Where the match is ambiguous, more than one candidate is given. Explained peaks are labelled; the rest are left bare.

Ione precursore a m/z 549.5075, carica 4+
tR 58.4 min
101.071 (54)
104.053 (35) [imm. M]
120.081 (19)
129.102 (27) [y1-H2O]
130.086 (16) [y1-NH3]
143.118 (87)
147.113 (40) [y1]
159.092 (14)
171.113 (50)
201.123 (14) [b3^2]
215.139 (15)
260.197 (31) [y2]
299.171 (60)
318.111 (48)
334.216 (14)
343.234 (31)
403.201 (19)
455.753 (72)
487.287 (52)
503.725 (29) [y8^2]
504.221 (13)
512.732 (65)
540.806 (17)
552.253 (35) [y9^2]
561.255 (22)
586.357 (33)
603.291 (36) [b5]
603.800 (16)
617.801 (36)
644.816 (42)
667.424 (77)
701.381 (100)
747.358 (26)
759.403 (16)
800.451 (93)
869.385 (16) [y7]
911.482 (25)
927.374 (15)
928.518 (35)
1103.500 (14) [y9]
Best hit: RMLSDSGMITPHYEDSDLK, good, 90%
Mods: none
Monoisotopic mass: 2194.0035 Da
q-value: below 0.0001
Protein: Diacylglycerol kinase iota (Dgki, D3YWQ0)
Position in protein: 878-896
Protein's organism: Mus musculus
Observed mass: 2194.001 Da

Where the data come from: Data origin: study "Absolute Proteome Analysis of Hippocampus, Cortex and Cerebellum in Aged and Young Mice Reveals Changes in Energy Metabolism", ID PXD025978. Source species: Mus musculus. Sample conditions: strain: C57BL/10J; extract: SDS lysate, MED FASP LysC and trypsin digest. The protease used was trypsin. Instrument: Q Exactive HF, HCD.